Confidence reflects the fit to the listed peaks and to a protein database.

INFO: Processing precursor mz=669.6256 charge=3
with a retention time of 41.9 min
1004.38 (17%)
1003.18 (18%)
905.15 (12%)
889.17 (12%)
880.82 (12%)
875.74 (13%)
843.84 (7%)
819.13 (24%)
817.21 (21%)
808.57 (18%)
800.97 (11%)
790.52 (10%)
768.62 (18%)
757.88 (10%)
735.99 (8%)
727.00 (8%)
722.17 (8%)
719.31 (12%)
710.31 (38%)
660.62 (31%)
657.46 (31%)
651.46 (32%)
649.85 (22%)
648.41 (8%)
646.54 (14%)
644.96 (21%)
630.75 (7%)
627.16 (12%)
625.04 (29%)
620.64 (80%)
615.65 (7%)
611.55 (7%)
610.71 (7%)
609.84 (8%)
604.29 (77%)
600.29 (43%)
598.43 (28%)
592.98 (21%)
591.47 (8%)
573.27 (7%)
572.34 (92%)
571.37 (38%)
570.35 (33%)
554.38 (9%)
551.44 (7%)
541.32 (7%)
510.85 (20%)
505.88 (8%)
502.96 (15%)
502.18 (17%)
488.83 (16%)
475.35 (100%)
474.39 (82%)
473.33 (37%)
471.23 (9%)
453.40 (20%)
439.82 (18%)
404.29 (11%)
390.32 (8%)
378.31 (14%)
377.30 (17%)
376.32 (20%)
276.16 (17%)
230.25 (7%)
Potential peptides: {"(+229.16)-QIVGT(+79.97)PVNS(+79.97)EDSDTR": "50%", "(+229.16)-QIVGT(+79.97)PVNSEDS(+79.97)DTR": "50%"}
The doubt is over which residue is modified.
From protein: Deoxynucleotidyltransferase terminal-interacting protein 2 (DNTTIP2, Q5QJE6)
Organism: Homo sapiens
Neutral mass: 2005.855 Da
Labelled peaks under the best match:
1004.38 (17%) = unknown
1003.18 (18%) = y_8
905.15 (12%) = y_8-98 or b_6
889.17 (12%) = y_7
880.82 (12%) = unknown
875.74 (13%) = unknown
843.84 (7%) = unknown
819.13 (24%) = unknown
817.21 (21%) = b_13-98^2
808.57 (18%) = unknown
800.97 (11%) = unknown
790.52 (10%) = unknown
768.62 (18%) = y_13^2
757.88 (10%) = unknown
735.99 (8%) = unknown
727.00 (8%) = unknown
722.17 (8%) = y_6
719.31 (12%) = y_12^2
710.31 (38%) = b_5-98 or y_12-18^2
660.62 (31%) = unknown
657.46 (31%) = unknown
651.46 (32%) = unknown
649.85 (22%) = unknown
648.41 (8%) = unknown
646.54 (14%) = unknown
644.96 (21%) = unknown
630.75 (7%) = unknown
627.16 (12%) = b_4
625.04 (29%) = unknown
620.64 (80%) = unknown
615.65 (7%) = unknown
611.55 (7%) = unknown
610.71 (7%) = unknown
609.84 (8%) = unknown
604.29 (77%) = unknown
600.29 (43%) = y_10^2
598.43 (28%) = unknown
592.98 (21%) = y_5
591.47 (8%) = unknown
573.27 (7%) = unknown
572.34 (92%) = unknown
571.37 (38%) = unknown
570.35 (33%) = b_3
554.38 (9%) = unknown
551.44 (7%) = unknown
541.32 (7%) = unknown
510.85 (20%) = b_8-98^2
505.88 (8%) = unknown
502.96 (15%) = unknown
502.18 (17%) = y_8^2
488.83 (16%) = unknown
475.35 (100%) = unknown
474.39 (82%) = unknown
473.33 (37%) = unknown
471.23 (9%) = b_2
453.40 (20%) = unknown
439.82 (18%) = unknown
404.29 (11%) = unknown
390.32 (8%) = unknown
378.31 (14%) = unknown
377.30 (17%) = unknown
376.32 (20%) = unknown
276.16 (17%) = y_2
230.25 (7%) = unknown

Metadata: Organism(s): Homo sapiens. Experimental condition: strain: HEK293T; material: cells; extract: phosphopeptide enrichment (Fe-NTA); fraction: 1. enzyme=trypsin. Fragmentation by CID; spectra measured on Orbitrap Fusion Lumos. The fragment scans are low resolution (about ±0.5 m/z).